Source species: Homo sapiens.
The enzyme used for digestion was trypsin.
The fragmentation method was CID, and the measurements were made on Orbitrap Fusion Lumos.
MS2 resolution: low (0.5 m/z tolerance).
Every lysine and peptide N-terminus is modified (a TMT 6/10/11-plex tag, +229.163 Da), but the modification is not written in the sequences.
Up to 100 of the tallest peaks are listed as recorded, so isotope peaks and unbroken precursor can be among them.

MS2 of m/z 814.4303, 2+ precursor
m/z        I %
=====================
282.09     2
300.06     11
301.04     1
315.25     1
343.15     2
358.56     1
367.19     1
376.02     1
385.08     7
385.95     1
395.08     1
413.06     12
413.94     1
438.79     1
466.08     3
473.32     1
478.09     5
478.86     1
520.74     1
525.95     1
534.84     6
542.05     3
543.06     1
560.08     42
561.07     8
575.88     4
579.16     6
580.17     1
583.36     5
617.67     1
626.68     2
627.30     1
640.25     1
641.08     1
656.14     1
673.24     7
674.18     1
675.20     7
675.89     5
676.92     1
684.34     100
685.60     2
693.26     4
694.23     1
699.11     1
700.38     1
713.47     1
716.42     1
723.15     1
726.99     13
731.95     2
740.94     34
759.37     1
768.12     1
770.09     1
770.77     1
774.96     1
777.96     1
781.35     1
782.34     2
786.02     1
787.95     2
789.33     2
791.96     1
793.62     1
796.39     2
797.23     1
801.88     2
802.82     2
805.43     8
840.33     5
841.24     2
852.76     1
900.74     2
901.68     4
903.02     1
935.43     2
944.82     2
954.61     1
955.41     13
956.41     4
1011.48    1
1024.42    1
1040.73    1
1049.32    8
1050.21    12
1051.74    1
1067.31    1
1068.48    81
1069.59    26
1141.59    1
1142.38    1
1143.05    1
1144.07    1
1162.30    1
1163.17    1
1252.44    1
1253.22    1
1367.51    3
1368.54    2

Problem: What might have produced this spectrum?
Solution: HVINFDLPSDIE (0.99)

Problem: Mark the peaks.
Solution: b(10)^2+ 684.34 | b(7) 1068.48 | y(5) 560.08 | b(11)^2+ 740.94 | b(7) isotope 1069.59 | b(6) 955.41 | p-H2O^2+ 805.43 | y(9) 1049.32 | y(5) isotope 561.07 | b(4)-H2O 675.20 | y(6) 673.24 | b(3) 579.16 | b(6)^2+ 478.09 | b(5) 840.33 | b(6) isotope 956.41 | b(4) 693.26 | b(2) 466.08 | b(10) 1367.51 | y(5)-H2O 542.05 | b(10) isotope 1368.54 | b(5) isotope 841.24 | y(6) isotope 674.18 | y(5)-H2O isotope 543.06 | b(3) isotope 580.17 | b(4) isotope 694.23

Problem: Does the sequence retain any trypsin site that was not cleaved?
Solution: None.

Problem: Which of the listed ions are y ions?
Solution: y5, y6 and y9.

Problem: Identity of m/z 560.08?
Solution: What appears at m/z 560.08 is y(5), namely the last 5 residues (PSDIE), charge 1+.

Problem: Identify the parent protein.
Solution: ATP-dependent RNA helicase DDX3X (DDX3X, O00571), residues 512 to 523 (other genes whose proteins hold it: 1).